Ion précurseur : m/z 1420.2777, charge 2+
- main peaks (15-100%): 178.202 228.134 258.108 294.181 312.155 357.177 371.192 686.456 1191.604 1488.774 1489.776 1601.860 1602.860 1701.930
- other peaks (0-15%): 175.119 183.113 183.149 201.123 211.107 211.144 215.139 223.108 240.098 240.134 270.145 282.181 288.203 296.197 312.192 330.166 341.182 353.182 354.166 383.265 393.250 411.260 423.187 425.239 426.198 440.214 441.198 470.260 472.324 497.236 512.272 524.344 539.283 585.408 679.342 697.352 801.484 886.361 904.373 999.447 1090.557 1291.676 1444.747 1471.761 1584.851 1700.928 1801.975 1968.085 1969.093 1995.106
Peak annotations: [(175.119, "y1"), (288.203, "y2"), (472.324, "y4"), (585.408, "y5"), (686.456, "y6"), (801.484, "y7"), (1090.557, "y9"), (1191.604, "y10"), (1488.774, "y13"), (1601.860, "y14"), (1700.928, "y15"), (1801.975, "y16"), (228.134, "b2"), (357.177, "b3"), (470.260, "b4"), (211.107, "b2-NH3"), (539.283, "b5-H2O"), (183.113, "int LS-H2O"), (183.149, "int PL-CO"), (201.123, "int LS"), (211.144, "int PL"), (215.139, "int LT"), (240.098, "int QE-H2O"), (258.108, "int QE"), (282.181, "int APL"), (294.181, "int PLT-H2O"), (312.155, "int ELS-H2O"), (312.192, "int PLT"), (330.166, "int ELS"), (353.182, "int QEL-H2O"), (371.192, "int QEL"), (411.260, "int PLTV"), (524.344, "int PLTVL"), (1489.776, "y13 13C"), (1602.860, "y14 13C"), (1701.930, "y15 13C")]
Putative IDs:
* VQELSLSAPLTVLPTVTC[Carbamidomethyl]EDTIAILR 0.99
Modifications: carbamidomethylation on C18 | Molecular formula: C125H215N31O41S | Precursor error: -0.1 ppm | Matched intensity: 73% | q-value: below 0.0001 | Neutral mass: 2838.541 Da

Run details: The sample was taken from Mus musculus. Conditions of this sample: run type: fraction series; material: liver; genotype: Hlcs floxed; time: 24 h fasted; tmt mix: eGFP-injected control and iCre-injected Hlcs liver knockout; fraction: 3. The peptides come from proteins digested with trypsin. The peptide ions were fragmented by HCD; the mass spectrometer was Orbitrap Fusion Lumos.